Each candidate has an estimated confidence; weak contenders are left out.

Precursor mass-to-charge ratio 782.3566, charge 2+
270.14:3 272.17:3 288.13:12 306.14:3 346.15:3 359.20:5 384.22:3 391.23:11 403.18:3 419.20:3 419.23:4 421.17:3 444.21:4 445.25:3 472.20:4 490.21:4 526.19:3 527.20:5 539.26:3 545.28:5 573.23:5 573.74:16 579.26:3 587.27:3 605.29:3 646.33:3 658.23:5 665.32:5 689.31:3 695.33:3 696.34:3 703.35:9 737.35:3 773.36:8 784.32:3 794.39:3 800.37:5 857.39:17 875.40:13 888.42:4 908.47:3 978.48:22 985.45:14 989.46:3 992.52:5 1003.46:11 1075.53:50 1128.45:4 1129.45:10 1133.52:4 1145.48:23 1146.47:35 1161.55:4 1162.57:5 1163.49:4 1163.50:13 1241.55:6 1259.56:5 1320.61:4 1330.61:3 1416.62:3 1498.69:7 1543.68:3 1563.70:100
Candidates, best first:
  FSAIC(+57.02)QGD(-18.01)GTWSPR (probable)
Modified residues: carbamidomethylation on C5 and dehydration on D8
Formula: C68H98N20O21S
Error: +3.2 ppm
Matched intensity: 45%
Bonds covered: 12 of 13
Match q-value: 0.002
Measured neutral mass: 1562.699 Da
Residues whose order the peaks leave open: P13-R14
Interpreted peaks:
| m/z | ion |
|---|---|
| 1563.70 | p |
| 1145.48 | y10 |
| 857.39 | y8 |
| 985.45 | y9 |
| 288.13 | b3-18 |
| 391.23 | a4 |
| 703.35 | y6 |
| 773.36 | p-18^2+ |
| 1241.55 | y11-17 |
| 545.28 | y4 |
| 800.37 | y7 |
| 359.20 | y3 |
| 665.32 | y12^2+ |
| 419.23 | b4 |
| 1128.45 | y10-17 |
| 1416.62 | y13 |
| 579.26 | b5 |
| 689.31 | b6-18 |
| 646.33 | y5 |
| 306.14 | b3 |
| 272.17 | y2 |

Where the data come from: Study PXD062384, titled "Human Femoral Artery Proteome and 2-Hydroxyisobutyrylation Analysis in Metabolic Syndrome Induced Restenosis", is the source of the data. Sample: Homo sapiens. Tissue ground in liquid nitrogen, lysed in Triton X-100 buffer with protease inhibitors, acetone precipitated, trypsin digested, reduced and alkylated, desalted on Strata X SPE; Khib peptide enrichment for the modification analysis; timsTOF Pro LC-MS/MS. Digestion: trypsin. Instrument = timsTOF Pro. These are deconvoluted peaks, so an ion of higher charge, the precursor included, can appear at its 1+ m/z.